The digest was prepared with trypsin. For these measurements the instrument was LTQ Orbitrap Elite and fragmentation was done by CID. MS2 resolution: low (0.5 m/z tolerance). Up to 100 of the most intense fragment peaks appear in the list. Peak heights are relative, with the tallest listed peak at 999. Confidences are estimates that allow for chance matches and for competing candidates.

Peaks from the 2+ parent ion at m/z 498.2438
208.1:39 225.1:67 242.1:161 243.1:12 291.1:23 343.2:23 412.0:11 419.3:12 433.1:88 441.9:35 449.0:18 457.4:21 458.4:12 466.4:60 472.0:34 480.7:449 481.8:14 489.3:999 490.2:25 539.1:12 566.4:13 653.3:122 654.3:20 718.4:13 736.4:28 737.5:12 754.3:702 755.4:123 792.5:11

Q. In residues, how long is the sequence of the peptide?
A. Residues: 9.

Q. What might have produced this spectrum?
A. LQTSM(+15.99)QSGK
Reliability: secure, 99%
Alternative assignments: nothing close

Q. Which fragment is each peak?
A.
291.1 y3
653.3 y6
754.3 y7
441.9 y8(2+)
242.1 b2
343.2 b3
736.4 y7-18
225.1 b2-17
489.3 precursor-18(2+)
654.3 y6 13C
737.5 y7-18 13C
755.4 y7 13C

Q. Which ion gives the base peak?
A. The ion precursor-18(2+) gives the peak at m/z 489.3; it corresponds to the whole peptide after loss of water.